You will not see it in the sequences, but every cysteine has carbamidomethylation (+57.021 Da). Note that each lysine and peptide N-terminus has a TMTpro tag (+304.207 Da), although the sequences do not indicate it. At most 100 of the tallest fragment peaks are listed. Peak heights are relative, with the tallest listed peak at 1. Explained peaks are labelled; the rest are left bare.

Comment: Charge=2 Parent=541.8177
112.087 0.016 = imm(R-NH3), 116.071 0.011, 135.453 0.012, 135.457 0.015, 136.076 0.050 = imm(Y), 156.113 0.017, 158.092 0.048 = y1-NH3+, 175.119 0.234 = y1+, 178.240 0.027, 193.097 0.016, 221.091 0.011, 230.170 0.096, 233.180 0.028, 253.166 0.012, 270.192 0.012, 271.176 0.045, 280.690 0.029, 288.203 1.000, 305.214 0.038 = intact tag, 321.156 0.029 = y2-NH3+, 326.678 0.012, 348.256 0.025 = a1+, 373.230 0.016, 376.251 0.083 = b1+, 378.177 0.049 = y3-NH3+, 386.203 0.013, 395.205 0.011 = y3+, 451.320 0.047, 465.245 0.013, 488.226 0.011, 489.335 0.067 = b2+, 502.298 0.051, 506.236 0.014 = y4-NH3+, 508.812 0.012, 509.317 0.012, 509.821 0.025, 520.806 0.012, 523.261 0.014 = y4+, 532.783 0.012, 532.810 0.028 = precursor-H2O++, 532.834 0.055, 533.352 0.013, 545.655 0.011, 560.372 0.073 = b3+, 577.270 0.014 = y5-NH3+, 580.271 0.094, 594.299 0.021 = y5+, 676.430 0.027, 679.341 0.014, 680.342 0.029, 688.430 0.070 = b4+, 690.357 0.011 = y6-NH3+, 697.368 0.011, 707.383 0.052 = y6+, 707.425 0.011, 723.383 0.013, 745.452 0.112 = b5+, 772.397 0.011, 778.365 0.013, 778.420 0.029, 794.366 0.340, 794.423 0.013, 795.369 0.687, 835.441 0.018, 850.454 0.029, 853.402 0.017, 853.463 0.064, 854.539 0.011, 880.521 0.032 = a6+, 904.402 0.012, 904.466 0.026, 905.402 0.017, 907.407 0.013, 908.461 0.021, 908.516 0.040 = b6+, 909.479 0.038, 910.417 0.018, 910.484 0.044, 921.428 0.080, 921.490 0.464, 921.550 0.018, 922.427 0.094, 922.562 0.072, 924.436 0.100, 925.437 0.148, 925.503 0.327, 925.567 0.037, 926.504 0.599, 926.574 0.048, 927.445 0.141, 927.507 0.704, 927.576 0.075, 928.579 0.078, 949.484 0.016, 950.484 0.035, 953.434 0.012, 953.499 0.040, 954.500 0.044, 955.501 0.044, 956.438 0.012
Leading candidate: ALAQGYR, probability 90%
Modifications: only the fixed ones
Elemental formula: C42[13C]7H80N12[15N]2O13
Backbone bonds with an ion: 6 of 6
Taxon: Homo sapiens
Measured neutral mass: 1081.621 Da
Order not shown by the fragments: none

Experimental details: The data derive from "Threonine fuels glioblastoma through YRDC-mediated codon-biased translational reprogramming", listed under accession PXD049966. Sample organism: Homo sapiens. The study asks how threonine and the tRNA t6A-modifying enzyme YRDC support elevated translation in glioblastoma stem cells. Proteomes of patient-derived glioblastoma stem cells grown in control or threonine-altered medium were compared using multiplexed TMTpro labelling. The sample: strain: GSC456; material: glioblastoma stem cells; health: glioblastoma; fraction: 04. Digest: trypsin. MS2 spectra: HCD, acquired on Orbitrap Fusion Lumos.